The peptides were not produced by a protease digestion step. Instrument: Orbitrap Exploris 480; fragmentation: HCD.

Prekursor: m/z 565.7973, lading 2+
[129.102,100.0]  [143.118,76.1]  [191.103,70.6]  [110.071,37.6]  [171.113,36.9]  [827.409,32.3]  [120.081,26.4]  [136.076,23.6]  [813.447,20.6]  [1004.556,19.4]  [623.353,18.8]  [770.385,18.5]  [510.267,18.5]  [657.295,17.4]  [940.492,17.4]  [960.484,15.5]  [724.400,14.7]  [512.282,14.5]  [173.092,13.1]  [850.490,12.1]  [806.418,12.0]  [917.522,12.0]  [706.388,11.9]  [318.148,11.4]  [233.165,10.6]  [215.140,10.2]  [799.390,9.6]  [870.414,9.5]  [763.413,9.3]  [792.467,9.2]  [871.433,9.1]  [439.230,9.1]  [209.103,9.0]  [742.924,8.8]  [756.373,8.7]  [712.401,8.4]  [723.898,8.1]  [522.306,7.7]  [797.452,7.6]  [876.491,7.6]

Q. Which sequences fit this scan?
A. GLM(ox)TTVHAITA (almost certain, 99%)

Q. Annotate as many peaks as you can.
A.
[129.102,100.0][?]  [143.118,76.1][a2]  [191.103,70.6][y2]  [110.071,37.6][imm H]  [171.113,36.9][b2]  [827.409,32.3][b8]  [120.081,26.4][?]  [136.076,23.6][?]  [813.447,20.6][y8]  [1004.556,19.4][?]  [623.353,18.8][?]  [770.385,18.5][?]  [510.267,18.5][?]  [657.295,17.4][?]  [940.492,17.4][b9]  [960.484,15.5][y9]  [724.400,14.7][?]  [512.282,14.5][y5]  [173.092,13.1][y2-H2O]  [850.490,12.1][?]  [806.418,12.0][?]  [917.522,12.0][?]  [706.388,11.9][?]  [318.148,11.4][b3]  [233.165,10.6][?]  [215.140,10.2][internal IT]  [799.390,9.6][?]  [870.414,9.5][?]  [763.413,9.3][b8-CH4SO]  [792.467,9.2][?]  [871.433,9.1][?]  [439.230,9.1][internal TTVH]  [209.103,9.0][internal HA]  [742.924,8.8][?]  [756.373,8.7][b7]  [712.401,8.4][y7]  [723.898,8.1][?]  [522.306,7.7][?]  [797.452,7.6][?]  [876.491,7.6][b9-CH4SO]